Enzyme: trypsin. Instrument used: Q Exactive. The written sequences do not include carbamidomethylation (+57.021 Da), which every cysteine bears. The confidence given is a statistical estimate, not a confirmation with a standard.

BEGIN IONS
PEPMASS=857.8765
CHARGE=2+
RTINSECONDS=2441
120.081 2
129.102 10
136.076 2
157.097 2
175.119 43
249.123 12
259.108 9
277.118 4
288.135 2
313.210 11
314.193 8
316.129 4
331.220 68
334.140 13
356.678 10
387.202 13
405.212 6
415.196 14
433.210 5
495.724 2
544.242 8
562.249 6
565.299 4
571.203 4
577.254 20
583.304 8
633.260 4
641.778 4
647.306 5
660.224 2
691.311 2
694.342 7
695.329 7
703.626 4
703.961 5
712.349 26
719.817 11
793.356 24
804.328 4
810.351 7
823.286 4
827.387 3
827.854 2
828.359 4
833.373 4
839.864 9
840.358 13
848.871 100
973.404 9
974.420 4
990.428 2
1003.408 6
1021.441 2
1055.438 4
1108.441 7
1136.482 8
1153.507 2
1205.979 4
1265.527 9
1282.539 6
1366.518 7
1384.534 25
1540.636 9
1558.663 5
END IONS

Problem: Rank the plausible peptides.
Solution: {"EFGVEYYDEHDRR": 0.99}

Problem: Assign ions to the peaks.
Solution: 120.081 [F immonium]; 129.102 [GV-CO internal]; 136.076 [Y immonium]; 157.097 [GV internal]; 175.119 [y1]; 249.123 [a2]; 259.108 [b2-H2O]; 277.118 [b2]; 313.210 [y2-H2O]; 314.193 [y2-NH3]; 316.129 [b3-H2O]; 331.220 [y2]; 334.140 [b3]; 405.212 [a4]; 415.196 [b4-H2O]; 433.210 [b4]; 495.724 [y7^2+]; 544.242 [b5-H2O]; 562.249 [b5]; 565.299 [y4-H2O]; 571.203 [EYYD internal]; 577.254 [y8^2+]; 583.304 [y4]; 633.260 [y9-NH3^2+]; 641.778 [y9^2+]; 691.311 [y10^2+]; 694.342 [y5-H2O]; 695.329 [y5-NH3]; 712.349 [y5]; 719.817 [y11^2+]; 793.356 [y12^2+]; 810.351 [y6-NH3]; 848.871 [precursor-H2O^2+]; 973.404 [y7-NH3]; 990.428 [y7]; 1003.408 [b8]; 1136.482 [y8-NH3]; 1153.507 [y8]; 1265.527 [y9-NH3]; 1282.539 [y9]; 1366.518 [b11-H2O]; 1384.534 [b11]; 1540.636 [b12]